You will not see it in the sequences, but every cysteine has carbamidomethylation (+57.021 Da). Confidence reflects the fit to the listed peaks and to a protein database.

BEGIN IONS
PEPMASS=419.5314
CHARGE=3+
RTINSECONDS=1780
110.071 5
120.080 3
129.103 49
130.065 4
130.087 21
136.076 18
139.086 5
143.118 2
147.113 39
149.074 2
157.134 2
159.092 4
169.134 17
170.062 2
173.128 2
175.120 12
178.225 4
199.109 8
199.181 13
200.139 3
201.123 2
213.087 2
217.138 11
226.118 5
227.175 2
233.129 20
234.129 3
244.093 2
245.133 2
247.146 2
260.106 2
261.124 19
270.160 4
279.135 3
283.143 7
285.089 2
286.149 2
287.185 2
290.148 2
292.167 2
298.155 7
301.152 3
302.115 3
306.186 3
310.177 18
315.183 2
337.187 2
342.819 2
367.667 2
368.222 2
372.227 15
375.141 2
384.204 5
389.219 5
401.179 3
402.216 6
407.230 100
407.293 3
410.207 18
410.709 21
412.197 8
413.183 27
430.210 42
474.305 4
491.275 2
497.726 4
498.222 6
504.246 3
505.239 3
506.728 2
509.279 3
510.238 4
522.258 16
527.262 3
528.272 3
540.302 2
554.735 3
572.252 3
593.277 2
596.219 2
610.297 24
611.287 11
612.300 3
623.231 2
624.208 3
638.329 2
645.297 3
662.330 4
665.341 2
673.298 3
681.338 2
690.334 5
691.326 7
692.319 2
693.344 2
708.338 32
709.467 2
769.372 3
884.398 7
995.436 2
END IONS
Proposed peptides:
1) LMQDMEHPQK (confidence 99%)
Share of listed intensity explained: 22%
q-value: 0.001
Residues whose order the peaks leave open: E6-H7, P8-Q9
Matched peaks: 147.11 y1, 372.23 y3, 638.33 y5, 769.37 y6, 884.40 y7, 506.73 y8^2, 572.25 y9^2, 245.13 b2, 129.10 y1-18, 130.09 y1-17, 491.28 y4-18, 995.44 y8-17, 497.73 y8-18^2, 498.22 y8-17^2, 217.14 a2, 110.07 imm H

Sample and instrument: The digestion used trypsin. Instrument: Orbitrap Fusion Lumos; fragmentation: HCD.